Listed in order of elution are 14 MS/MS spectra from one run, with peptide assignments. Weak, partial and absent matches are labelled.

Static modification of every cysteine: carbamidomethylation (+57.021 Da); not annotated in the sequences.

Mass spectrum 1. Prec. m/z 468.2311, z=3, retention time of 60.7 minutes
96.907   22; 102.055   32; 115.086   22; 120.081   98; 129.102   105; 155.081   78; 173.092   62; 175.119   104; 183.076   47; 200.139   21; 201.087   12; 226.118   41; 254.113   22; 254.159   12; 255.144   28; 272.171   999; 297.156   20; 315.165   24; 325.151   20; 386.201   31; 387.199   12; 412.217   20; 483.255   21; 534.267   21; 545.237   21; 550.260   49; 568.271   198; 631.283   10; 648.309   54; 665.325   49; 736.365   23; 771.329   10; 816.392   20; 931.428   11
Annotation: y1 +R at 175.119; y2 +P at 272.171; y3 +D at 387.199; y4 +F at 534.267; y5 +N at 648.309; y7 +PA at 816.392; y8 +D at 931.428; b2 +EA at 201.087; y2-H2O at 254.159; y2-NH3 at 255.144; y5-NH3 at 631.283; b2-H2O at 183.076; b3-H2O at 254.113; b4-H2O at 325.151; b6-H2O at 568.271; b7-H2O at 665.325; b8-H2O at 736.365; a1 at 102.055; a2 at 173.092; AK internal at 200.139; AKD internal at 315.165; AAKD internal at 386.201; AKDP internal at 412.217; PANFD internal at 545.237; immonium F at 120.081
Hits:
1) EAAAKDPANFDPR picked at isotope +1: 0.99
PTMs: none | Chemical formula: C60H92N18O21 | Neutral mass: 1401.671 Da (M+1 peak)

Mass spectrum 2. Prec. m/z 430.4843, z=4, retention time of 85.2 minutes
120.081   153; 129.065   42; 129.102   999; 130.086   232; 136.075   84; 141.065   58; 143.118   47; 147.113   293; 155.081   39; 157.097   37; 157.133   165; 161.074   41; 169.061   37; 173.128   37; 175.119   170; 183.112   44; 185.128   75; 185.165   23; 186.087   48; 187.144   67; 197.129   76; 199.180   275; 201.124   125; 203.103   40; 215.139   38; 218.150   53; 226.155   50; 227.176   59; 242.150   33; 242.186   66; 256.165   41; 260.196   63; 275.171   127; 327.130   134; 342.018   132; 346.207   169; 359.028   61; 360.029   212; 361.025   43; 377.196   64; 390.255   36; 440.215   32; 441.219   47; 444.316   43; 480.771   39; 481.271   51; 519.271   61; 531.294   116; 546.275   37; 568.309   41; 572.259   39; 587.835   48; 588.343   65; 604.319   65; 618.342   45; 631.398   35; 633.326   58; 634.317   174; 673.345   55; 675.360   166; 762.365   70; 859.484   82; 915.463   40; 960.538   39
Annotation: y1 +K at 147.113; y2 +A at 218.150; y3 +G at 275.171; y4 +A at 346.207; y7 +ASE at 633.326; y8 +E at 762.365; y10^2 +FK at 519.271; b2 +IK at 242.186; b6 at 568.309; y1-H2O at 129.102; y1-NH3 at 130.086; y2-NH3 at 201.124; PGGD internal at 327.130; PGGDL internal at 440.215; immonium F at 120.081
Hits:
1) IKPGGDLFKEASEAGAK picked at isotope +1: 0.99
PTMs: none | Chemical formula: C76H124N20O25 | Neutral mass: 1717.908 Da (M+1 peak)

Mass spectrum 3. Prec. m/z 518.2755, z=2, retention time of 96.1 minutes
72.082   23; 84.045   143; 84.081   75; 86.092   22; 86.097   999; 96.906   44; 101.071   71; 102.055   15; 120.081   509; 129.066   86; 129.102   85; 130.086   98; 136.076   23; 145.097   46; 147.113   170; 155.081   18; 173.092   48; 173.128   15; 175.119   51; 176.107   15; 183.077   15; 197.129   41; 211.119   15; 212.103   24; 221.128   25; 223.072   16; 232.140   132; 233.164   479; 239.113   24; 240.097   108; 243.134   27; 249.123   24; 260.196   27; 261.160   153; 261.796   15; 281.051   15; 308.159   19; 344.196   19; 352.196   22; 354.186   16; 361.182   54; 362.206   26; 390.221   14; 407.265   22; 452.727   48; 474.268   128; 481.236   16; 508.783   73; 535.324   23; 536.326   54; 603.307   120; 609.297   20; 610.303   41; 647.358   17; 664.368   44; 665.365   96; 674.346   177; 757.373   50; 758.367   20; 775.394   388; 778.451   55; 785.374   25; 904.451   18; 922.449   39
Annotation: -
Hits: unknown
Neutral mass: 1034.536 Da

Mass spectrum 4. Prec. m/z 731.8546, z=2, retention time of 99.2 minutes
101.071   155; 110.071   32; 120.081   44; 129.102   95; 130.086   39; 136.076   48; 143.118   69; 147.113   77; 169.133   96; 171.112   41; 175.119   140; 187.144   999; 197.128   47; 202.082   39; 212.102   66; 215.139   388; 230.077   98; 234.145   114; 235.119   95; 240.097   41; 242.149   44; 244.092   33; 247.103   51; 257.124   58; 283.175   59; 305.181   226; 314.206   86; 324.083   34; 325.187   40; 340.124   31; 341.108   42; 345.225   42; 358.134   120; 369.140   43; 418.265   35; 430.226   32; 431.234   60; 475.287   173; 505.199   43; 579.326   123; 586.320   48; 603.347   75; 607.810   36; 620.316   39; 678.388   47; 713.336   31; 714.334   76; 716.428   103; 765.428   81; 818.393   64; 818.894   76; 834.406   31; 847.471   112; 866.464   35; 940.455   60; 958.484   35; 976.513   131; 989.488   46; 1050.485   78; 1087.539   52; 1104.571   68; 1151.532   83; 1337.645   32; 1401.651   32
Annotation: y1 +K at 147.113; y2 +S at 234.145; y3 +A at 305.181; y4 +I at 418.265; y5 +G at 475.287; y6 +Q at 603.347; y7 +L at 716.428; y8 +M at 847.471; y9 +E at 976.513; y10 +Q at 1104.571; b2 +ND at 230.077; b3 +Q at 358.134; y1-H2O at 129.102; y1-NH3 at 130.086; y6-NH3 at 586.320; y10-NH3 at 1087.539; y11-H2O^2 at 607.810; b3-H2O at 340.124; b3-NH3 at 341.108; a2 at 202.082; GIA internal at 242.149; immonium Q at 101.071
Hits:
1) NDQQEMLQGIASK picked at isotope +1: 0.99
PTMs: none | Chemical formula: C59H100N18O23S | Neutral mass: 1461.695 Da (M+1 peak)

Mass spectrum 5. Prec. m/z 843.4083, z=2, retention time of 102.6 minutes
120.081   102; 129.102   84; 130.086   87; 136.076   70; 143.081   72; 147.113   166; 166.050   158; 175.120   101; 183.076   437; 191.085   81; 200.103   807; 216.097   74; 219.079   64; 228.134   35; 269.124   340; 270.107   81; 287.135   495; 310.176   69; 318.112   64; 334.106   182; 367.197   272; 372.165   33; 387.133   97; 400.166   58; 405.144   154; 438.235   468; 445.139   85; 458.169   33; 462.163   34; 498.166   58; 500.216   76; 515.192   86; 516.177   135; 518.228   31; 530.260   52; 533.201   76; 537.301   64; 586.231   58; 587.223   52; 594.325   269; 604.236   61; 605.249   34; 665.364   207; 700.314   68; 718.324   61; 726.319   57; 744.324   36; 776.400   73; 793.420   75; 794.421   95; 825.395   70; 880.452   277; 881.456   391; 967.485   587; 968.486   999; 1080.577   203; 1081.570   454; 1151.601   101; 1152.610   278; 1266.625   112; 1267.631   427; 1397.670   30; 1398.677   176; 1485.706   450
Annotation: y1 +K at 147.113; y2 +Y at 310.176; y3 +G at 367.197; y4 +A at 438.235; y5 +V at 537.301; y6 +G at 594.325; y7 +A at 665.364; y8 +Q at 793.420; y9 +S at 880.452; y10 +S at 967.485; y11 +L at 1080.577; y12 +A at 1151.601; y13 +D at 1266.625; y14 +M at 1397.670; b2 +AQ at 200.103; b3 +S at 287.135; b5 +MD at 533.201; b6 +A at 604.236; y1-H2O at 129.102; y1-NH3 at 130.086; y8-NH3 at 776.400; b2-NH3 at 183.076; b3-H2O at 269.124; b3-NH3 at 270.107; b4-H2O at 400.166; b5-H2O at 515.192; b5-NH3 at 516.177; b6-H2O at 586.231; SM-CO internal at 191.085; QS internal at 216.097; SM internal at 219.079; AGV internal at 228.134; MDA internal at 318.112; SMD internal at 334.106; SMDA internal at 405.144; QSMD internal at 462.163; immonium Y at 136.076; y8 M+1 at 794.421; y9 M+1 at 881.456; y10 M+1 at 968.486; y12 M+1 at 1152.610; y13 M+1 at 1267.631; y14 M+1 at 1398.677
Hits:
1) AQSMDALSSQAGVAGYK picked at isotope +2: 0.99
PTMs: none | Chemical formula: C70H114N20O26S | Neutral mass: 1684.802 Da (M+2 peak)

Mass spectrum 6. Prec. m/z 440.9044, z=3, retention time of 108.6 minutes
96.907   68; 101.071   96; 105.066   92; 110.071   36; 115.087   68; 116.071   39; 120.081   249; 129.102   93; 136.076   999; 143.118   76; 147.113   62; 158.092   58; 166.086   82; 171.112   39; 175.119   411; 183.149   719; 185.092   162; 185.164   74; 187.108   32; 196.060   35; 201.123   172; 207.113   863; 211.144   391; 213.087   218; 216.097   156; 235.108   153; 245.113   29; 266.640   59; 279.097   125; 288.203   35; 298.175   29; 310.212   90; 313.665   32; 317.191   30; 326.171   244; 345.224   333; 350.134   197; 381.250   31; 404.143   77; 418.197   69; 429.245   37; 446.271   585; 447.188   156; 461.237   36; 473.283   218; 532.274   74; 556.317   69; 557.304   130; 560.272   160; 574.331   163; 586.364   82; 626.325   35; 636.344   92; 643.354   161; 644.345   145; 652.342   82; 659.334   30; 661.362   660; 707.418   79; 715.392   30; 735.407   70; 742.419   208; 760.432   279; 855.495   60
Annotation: y1 +R at 175.119; y2 +L at 288.203; y3 +G at 345.224; y4 +T at 446.271; y5 +Q at 574.331; y6 +S at 661.362; y7 +V at 760.432; b2 +AY at 235.108; b3 +D at 350.134; b4 +P at 447.188; b5 +I at 560.272; b6 +V at 659.334; y1-NH3 at 158.092; y4-NH3 at 429.245; y5-H2O at 556.317; y5-NH3 at 557.304; y6-H2O at 643.354; y7-H2O at 742.419; a2 at 207.113; a5 at 532.274; GL-CO internal at 143.118; GL internal at 171.112; PI-CO internal at 183.149; DP-CO internal at 185.092; VS internal at 187.108; PI internal at 211.144; DP internal at 213.087; SQ internal at 216.097; YD internal at 279.097; PIV internal at 310.212; DPI internal at 326.171; immonium Q at 101.071; immonium Y at 136.076
Hits:
1) AYDPIVSQTGLR picked at isotope +1: 0.99
PTMs: none | Chemical formula: C58H94N16O19 | Neutral mass: 1319.691 Da (M+1 peak)

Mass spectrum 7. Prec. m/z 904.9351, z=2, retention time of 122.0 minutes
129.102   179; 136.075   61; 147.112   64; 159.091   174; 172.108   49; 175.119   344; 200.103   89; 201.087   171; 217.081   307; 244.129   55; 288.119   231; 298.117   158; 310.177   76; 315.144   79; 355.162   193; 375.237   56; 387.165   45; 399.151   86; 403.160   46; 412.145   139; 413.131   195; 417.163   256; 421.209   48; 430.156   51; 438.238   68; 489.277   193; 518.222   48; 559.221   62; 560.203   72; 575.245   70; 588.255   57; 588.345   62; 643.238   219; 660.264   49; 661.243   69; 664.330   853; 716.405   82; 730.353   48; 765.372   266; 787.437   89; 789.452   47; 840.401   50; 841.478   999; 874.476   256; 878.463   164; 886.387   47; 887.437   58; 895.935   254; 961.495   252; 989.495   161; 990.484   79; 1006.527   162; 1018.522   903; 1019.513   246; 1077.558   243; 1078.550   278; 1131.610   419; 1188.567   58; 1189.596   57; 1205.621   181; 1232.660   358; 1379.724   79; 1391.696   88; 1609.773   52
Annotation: y1 +K at 147.112; y2 +Y at 310.177; y3 +Q at 438.238; y5 +PE at 664.330; y6 +T at 765.372; y7 +L at 878.463; y8 +Q at 1006.527; y9 +A at 1077.558; y10 +Q at 1205.621; y11 +W at 1391.696; b2 +TD at 217.081; b3 +A at 288.119; b4 +E at 417.163; y1-H2O at 129.102; y3-NH3 at 421.209; y8-NH3 at 989.495; b4-H2O at 399.151; PEQ internal at 355.162; AEW internal at 387.165; PEQY internal at 518.222; immonium Y at 136.075; immonium W at 159.091
Hits:
1) TDAEWQAQLTPEQYK picked at isotope +1: 0.99
PTMs: none | Chemical formula: C80H118N20O28 | Neutral mass: 1807.856 Da (M+1 peak)

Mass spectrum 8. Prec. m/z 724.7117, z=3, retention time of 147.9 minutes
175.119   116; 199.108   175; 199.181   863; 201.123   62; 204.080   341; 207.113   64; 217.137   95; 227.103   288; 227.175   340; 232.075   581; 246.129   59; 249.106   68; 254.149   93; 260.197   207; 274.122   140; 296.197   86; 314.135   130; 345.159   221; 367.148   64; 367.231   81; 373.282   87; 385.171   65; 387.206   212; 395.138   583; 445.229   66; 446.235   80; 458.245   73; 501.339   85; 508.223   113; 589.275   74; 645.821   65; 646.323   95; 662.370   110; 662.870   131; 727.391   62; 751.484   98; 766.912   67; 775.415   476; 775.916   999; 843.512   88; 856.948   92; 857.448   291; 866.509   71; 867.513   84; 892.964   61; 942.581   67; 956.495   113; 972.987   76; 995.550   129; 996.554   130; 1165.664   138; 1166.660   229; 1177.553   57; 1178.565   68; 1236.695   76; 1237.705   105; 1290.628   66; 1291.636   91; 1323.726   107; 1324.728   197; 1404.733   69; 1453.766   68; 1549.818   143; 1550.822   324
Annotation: y2 +IK at 260.197; y3 +I at 373.282; y4 +Q at 501.339; y6 +HL at 751.484; y7 +D at 866.509; y8 +E at 995.550; y10 +GL at 1165.664; y11 +A at 1236.695; y12 +S at 1323.726; y12^2 at 662.370; y14 +PE at 1549.818; y14^2 at 775.415; y15^2 +Y at 856.948; b2 +IL at 227.175; b3 +C at 387.206; b4 +A at 458.245; a2 at 199.181; PES internal at 314.135; LCA internal at 345.159; PESA internal at 385.171; CAY internal at 395.138; LCAY internal at 508.223; y12^2 M+1 at 662.870; y14^2 M+1 at 775.916; y15^2 M+1 at 857.448; y7 M+1 at 867.513; y8 M+1 at 996.554; y10 M+1 at 1166.660; y11 M+1 at 1237.705; y12 M+1 at 1324.728; y14 M+1 at 1550.822
Hits:
1) ILCAYPESAGLEDHLQIIK picked at isotope +2: 0.95
PTMs: only the fixed ones | Chemical formula: C97H156N24O30S | Neutral mass: 2171.113 Da (M+2 peak)

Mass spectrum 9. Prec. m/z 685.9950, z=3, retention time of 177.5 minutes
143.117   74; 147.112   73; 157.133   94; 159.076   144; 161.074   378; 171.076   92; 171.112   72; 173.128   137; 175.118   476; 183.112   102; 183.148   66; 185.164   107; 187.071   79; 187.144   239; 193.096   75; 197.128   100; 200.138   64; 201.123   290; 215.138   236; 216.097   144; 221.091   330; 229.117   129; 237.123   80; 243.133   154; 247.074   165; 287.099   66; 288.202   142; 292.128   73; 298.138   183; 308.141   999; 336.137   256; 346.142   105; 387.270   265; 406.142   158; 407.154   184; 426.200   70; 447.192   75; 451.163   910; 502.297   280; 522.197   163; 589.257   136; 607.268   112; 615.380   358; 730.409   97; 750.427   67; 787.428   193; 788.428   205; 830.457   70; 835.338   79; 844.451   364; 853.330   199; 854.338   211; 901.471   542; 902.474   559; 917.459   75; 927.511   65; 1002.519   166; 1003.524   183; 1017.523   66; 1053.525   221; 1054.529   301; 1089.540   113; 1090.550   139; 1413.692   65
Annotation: y1 +R at 175.118; y2 +I at 288.202; y3 +V at 387.270; y4 +D at 502.297; y5 +L at 615.380; y6 +D at 730.409; y7 +G at 787.428; y8 +G at 844.451; y9 +G at 901.471; y10 +T at 1002.519; y11 +S at 1089.540; b2 +YG at 221.091; b3 +A at 292.128; b4 +D at 407.154; b6 +TV at 607.268; b8 +MD at 853.330; b6-H2O at 589.257; a2 at 193.096; TGG internal at 216.097; GGGD internal at 287.099; VMD internal at 346.142; DTVM internal at 447.192; y7 M+1 at 788.428; b8 M+1 at 854.338; y9 M+1 at 902.474; y10 M+1 at 1003.524; y11 M+1 at 1090.550
Hits:
1) YGADTVMDLSTGGGDLDVIR picked at isotope +1: 0.99
PTMs: none | Chemical formula: C86H139N23O33S | Neutral mass: 2054.963 Da (M+1 peak)

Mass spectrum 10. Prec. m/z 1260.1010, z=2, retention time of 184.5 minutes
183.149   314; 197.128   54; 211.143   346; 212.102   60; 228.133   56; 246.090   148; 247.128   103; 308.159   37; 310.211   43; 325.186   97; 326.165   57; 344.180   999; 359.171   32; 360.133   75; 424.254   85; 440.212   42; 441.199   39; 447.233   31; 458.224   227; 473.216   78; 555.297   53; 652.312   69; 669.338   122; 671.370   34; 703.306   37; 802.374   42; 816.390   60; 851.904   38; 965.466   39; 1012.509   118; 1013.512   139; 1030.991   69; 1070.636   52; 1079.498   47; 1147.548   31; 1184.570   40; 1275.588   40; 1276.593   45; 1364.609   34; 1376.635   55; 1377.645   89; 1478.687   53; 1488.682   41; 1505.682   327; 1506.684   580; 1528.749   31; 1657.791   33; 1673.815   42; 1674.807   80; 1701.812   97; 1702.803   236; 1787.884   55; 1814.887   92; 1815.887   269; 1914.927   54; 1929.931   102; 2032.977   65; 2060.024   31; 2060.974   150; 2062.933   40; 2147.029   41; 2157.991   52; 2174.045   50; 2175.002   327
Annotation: y2 +LD at 247.128; y3 +P at 344.180; y4 +N at 458.224; y6 +NM at 703.306; y7 +L at 816.390; y14 at 1657.791; y17 +SGL at 1914.927; b16^2 at 802.374; b17 +V at 1702.803; b17^2 at 851.904; b18 +L at 1815.887; b19 +N at 1929.931; b19^2 at 965.466; b20 +M at 2060.974; b20^2 at 1030.991; b21 +N at 2175.002; y4-H2O at 440.212; y4-NH3 at 441.199; b21-NH3 at 2157.991; b21-NH3^2 at 1079.498; b23-NH3^2 at 1184.570; a17 at 1674.807; a18 at 1787.884; a20 at 2032.977; a21 at 2147.029; PL-CO internal at 183.149; PL internal at 211.143; NP internal at 212.102; LN internal at 228.133; NM internal at 246.090; NPL internal at 325.186; NMN internal at 360.133; LNMN internal at 473.216
Hits:
1) AAAGGFESGLNRETEP(ox)VLNMNPLD picked at isotope +1: 0.80
Neutral mass: 2518.187 Da (M+1 peak)

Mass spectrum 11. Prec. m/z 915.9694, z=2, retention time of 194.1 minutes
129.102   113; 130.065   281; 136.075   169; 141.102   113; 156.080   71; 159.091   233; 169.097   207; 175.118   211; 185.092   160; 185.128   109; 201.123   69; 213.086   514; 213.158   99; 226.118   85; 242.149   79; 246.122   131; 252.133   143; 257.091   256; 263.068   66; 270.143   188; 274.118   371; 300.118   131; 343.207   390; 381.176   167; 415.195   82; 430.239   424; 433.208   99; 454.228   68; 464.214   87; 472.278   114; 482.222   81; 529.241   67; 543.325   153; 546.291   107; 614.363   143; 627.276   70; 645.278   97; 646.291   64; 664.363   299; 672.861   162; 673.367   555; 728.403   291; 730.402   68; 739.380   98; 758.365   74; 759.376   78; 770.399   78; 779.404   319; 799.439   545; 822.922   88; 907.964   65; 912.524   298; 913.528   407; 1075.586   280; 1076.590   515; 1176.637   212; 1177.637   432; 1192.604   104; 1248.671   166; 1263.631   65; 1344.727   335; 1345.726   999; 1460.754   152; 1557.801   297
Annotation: y1 +R at 175.118; y3 +PA at 343.207; y4 +S at 430.239; y5 +L at 543.325; y6 +A at 614.363; y7 +N at 728.403; y8 +A at 799.439; y9 +I at 912.524; y10 +Y at 1075.586; y11 +T at 1176.637; y13 +PA at 1344.727; y13^2 at 672.861; b2 +WS at 274.118; y15-NH3^2 at 770.399; a2 at 246.122; PAT-H2O internal at 252.133; PAT internal at 270.143; SPD internal at 300.118; PDPA internal at 381.176; PATY internal at 433.208; PDPAT internal at 482.222; PATYI internal at 546.291; immonium Y at 136.075; immonium W at 159.091; y13^2 M+1 at 673.367; y9 M+1 at 913.528; y10 M+1 at 1076.590; y11 M+1 at 1177.637; y13 M+1 at 1345.726
Hits:
1) WSPDPATYIANALSPAR picked at isotope +1: 0.99
PTMs: none | Chemical formula: C83H124N22O25 | Neutral mass: 1829.924 Da (M+1 peak)

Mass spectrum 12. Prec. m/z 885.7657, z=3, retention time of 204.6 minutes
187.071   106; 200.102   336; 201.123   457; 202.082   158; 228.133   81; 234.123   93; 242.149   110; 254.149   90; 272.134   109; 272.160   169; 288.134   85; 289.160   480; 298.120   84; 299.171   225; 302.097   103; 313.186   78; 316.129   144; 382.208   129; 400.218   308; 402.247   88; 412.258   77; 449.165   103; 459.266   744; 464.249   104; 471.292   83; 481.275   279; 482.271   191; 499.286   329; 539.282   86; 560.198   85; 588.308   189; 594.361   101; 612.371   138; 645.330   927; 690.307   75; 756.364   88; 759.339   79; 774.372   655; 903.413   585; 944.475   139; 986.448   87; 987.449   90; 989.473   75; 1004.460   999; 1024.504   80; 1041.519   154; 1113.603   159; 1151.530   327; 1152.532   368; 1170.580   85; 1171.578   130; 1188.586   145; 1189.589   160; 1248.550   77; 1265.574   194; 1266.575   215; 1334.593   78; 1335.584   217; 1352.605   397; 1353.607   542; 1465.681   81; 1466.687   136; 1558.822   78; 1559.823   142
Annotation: -
Hits: no confident match
Neutral mass: 2654.275 Da

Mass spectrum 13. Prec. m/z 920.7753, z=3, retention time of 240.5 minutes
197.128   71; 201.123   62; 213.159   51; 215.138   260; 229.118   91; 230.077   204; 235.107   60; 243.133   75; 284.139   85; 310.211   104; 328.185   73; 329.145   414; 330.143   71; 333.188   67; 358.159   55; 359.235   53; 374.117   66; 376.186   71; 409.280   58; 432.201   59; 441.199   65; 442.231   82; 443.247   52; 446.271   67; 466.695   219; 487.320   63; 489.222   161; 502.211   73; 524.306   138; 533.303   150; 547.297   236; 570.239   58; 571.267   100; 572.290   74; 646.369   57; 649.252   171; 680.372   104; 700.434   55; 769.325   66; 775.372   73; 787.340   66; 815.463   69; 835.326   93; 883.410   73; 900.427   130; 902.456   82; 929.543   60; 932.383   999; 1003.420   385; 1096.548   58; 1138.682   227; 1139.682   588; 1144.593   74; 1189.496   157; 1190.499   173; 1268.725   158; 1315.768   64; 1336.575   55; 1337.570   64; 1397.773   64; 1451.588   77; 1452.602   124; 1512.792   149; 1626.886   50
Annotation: y3 +PCR at 432.201; y4 +G at 489.222; y5 +C at 649.252; y6 +W at 835.326; y7 +P at 932.383; y7^2 at 466.695; y8 +A at 1003.420; y8^2 at 502.211; y9 +W at 1189.496; y10 +F at 1336.575; y11 +D at 1451.588; b2 +ND at 230.077; b3 +V at 329.145; b4 +L at 442.231; b5 +E at 571.267; b7 +SE at 787.340; b8 +L at 900.427; b10 +PV at 1096.548; b8-NH3 at 883.410; PV internal at 197.128; VL internal at 213.159; LE-CO internal at 215.138; LE internal at 243.133; PW internal at 284.139; LPV internal at 310.211; DVL internal at 328.185; PVLV internal at 409.280; PVLVD internal at 524.306; y9 M+1 at 1190.499; y10 M+1 at 1337.570; y11 M+1 at 1452.602
Hits:
1) NDVLESELPVLVDFWAPWCGPCR picked at isotope +1: 0.99
PTMs: only the fixed ones | Chemical formula: C125H183N31O36S2 | Neutral mass: 2759.304 Da (M+1 peak)

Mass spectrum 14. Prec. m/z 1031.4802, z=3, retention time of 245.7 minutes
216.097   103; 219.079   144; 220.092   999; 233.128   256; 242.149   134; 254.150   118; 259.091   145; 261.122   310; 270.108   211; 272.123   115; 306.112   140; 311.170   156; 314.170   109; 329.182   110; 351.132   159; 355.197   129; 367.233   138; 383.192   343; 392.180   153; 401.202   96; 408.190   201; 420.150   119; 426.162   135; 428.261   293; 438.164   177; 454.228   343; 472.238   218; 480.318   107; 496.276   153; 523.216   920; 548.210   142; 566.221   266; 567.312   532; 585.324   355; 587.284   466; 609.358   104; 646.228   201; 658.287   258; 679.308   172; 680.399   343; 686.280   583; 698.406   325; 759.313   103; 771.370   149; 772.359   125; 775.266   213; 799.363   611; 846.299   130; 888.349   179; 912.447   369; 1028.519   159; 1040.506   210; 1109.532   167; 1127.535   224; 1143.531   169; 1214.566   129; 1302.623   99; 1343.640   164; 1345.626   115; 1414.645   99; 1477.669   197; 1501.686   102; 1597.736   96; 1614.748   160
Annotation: y2 +SN at 220.092; y3 +M at 351.132; y4 +S at 438.164; y5 +Q at 566.221; y6 +I at 679.308; y12 at 1477.669; b4 at 401.202; b5 +A at 472.238; b6 +L at 585.324; b7 +L at 698.406; b10 +SNE at 1028.519; b13 +DAE at 1343.640; b16 +EAA at 1614.748; y4-H2O at 420.150; y5-H2O at 548.210; b3-H2O at 270.108; b4-H2O at 383.192; b5-H2O at 454.228; b6-H2O at 567.312; b7-H2O at 680.399; b16-NH3 at 1597.736; EAA internal at 272.123; SMS internal at 306.112; IQS-H2O internal at 311.170; IQS internal at 329.182; DYI internal at 392.180; PYF internal at 408.190; YFD internal at 426.162; PYFD internal at 523.216; PYFDY internal at 686.280; PYFDYI internal at 799.363
Hits:
1) EASIALLSNEDAEEAAPYFDYIIQSMSN picked at isotope +1: 0.90
PTMs: none | Chemical formula: C135H203N31O50S | Neutral mass: 3091.419 Da (M+1 peak)

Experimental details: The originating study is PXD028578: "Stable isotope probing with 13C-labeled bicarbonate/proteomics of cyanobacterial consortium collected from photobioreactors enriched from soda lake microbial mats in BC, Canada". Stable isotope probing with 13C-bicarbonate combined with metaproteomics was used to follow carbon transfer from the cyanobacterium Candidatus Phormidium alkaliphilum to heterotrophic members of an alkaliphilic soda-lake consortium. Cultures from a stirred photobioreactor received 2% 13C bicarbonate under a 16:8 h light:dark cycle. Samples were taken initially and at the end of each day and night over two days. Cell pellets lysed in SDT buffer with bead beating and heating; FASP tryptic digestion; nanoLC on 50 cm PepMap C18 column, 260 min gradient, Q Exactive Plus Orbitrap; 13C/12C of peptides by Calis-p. Conditions of this sample: organism: cyanobacterial consortium (Candidatus Phormidium alkaliphilum with heterotrophic bacteria); material: cell pellet; treatment: 13C-bicarbonate (2% 13C); setting: stirred photobioreactor, 16:8 h light:dark. Digest: trypsin. Note that fragmentation was by HCD.